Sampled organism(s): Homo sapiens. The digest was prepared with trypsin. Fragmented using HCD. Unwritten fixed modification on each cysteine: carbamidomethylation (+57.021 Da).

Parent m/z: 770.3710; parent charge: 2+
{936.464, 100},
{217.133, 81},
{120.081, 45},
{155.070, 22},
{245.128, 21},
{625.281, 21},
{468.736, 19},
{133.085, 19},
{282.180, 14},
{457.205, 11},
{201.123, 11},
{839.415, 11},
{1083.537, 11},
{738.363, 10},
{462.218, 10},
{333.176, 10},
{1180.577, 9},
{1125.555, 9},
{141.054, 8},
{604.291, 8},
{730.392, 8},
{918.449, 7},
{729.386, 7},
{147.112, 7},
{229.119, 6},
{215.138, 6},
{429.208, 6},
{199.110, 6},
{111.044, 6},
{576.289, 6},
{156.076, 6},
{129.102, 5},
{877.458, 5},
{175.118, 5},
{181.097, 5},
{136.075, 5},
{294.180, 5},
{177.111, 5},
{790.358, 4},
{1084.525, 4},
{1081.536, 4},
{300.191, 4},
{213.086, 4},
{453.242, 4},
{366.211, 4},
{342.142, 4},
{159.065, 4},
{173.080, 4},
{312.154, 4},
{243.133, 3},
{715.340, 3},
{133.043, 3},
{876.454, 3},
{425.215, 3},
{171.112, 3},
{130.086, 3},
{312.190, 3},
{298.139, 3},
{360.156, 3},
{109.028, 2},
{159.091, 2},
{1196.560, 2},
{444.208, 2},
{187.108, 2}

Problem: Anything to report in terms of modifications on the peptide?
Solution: Yep: cyclisation to pyroglutamate on the N-terminus.

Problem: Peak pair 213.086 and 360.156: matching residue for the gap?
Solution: Here the gap is 147.070, a match for phenylalanine (F) with its residue mass of 147.068.

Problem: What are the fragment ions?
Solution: imm F (120.081), y1-H2O (129.102), y1-NH3 (130.086), imm Y (136.075), y1 (147.112), b2 (213.086), internal TI (215.138), internal FP-CO (217.133), internal FP (245.128), internal PTI-H2O (294.180), internal PTI (312.190), y3 (333.176), b3-H2O (342.142), b3 (360.156), y4-H2O (444.208), b4 (457.205), y4 (462.218), y8++ (468.736), internal PTIYE (604.291), y5 (625.281), y6 (738.363), y7 (839.415), y8-H2O (918.449), y8 (936.464), y9 (1083.537), y10 (1180.577)

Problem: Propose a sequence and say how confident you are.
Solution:
1. (-17.03)-QTFPFPTIYEGEK (confidence 99%)

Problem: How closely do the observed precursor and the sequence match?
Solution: By calculation the m/z is 770.3719, which means an error of -1.2 ppm.

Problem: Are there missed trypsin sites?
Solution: None were missed.

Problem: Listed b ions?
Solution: b2, b3 and b4.